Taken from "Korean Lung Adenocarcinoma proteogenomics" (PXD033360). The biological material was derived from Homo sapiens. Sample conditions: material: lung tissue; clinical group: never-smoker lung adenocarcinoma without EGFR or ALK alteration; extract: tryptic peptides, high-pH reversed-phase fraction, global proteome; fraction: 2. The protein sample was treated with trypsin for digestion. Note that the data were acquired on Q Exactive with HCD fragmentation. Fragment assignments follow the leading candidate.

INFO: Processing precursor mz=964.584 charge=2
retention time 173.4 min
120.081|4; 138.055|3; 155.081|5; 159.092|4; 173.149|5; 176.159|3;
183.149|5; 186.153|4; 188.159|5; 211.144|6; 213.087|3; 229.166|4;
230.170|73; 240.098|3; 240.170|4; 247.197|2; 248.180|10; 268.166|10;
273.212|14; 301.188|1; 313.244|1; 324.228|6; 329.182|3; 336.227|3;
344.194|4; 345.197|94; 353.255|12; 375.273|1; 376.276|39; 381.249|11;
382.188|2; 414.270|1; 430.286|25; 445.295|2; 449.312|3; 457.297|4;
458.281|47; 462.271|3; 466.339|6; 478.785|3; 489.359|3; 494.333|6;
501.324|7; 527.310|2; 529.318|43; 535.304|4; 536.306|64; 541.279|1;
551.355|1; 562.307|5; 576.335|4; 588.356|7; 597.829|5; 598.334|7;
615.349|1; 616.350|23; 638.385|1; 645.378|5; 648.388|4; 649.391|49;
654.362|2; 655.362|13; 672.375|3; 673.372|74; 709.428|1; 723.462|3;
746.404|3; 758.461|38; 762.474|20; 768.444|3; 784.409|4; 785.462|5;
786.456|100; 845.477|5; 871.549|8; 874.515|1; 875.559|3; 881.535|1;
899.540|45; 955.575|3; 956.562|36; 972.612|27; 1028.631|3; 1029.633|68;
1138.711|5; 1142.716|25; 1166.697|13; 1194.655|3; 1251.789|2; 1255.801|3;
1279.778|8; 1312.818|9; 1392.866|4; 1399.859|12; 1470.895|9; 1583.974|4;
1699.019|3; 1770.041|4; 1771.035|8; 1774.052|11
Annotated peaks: y(1) +K(tmt) (376.276) | y(2) +C(cam) (536.306) | y(3) +I (649.391) | y(4) +I (762.474) | y(5) +L (875.559) | y(6) +P (972.612) | y(7) +G (1029.633) | y(8) +I (1142.716) | y(9) +L (1255.801) | y(10) +G (1312.818) | y(11) +S (1399.859) | y(12) +A (1470.895) | y(13) +I (1583.974) | b(1) +(tmt)-D (345.197) | b(2) +I (458.281) | b(3) +A (529.318) | b(4) +S (616.350) | b(5) +G (673.372) | b(6) +L (786.456) | b(7) +I (899.540) | b(8) +G (956.562) | b(10) +PL (1166.697) | b(11) +I (1279.778) | b(12) +I (1392.866) | b(4)-18 (598.334) | b(5)-18 (655.362) | b(6)-18 (768.444) | b(7)-18 (881.535) | a(2) (430.286) | a(3) (501.324) | a(4) (588.356) | a(5) (645.378) | a(6) (758.461) | a(7) (871.549) | a(10) (1138.711) | a(11) (1251.789) | prec-18^2+ (955.575) | internal GP (155.081) | internal PL-28 (183.149) | internal PL (211.144) | internal IGP (268.166) | internal PLI (324.228) | internal IASG (329.182) | internal LIGP (381.249) | whole tag (230.170)
Best match: (tmt)-DIASGLIGPLIIC(cam)K(tmt), 0.99
Modified residues: a TMT 6/10/11-plex tag on the N-terminus, carbamidomethylation on C13 and a TMT 6/10/11-plex tag on K14
Elemental formula: C82[13C]8H156N18[15N]2O23S
Calculated monoisotopic mass: 1927.1582 Da
Cleavages seen: 13 of 13
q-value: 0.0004
Protein's organism: Homo sapiens
Measured neutral mass: 1927.153 Da
Order not fixed by the main ion series: none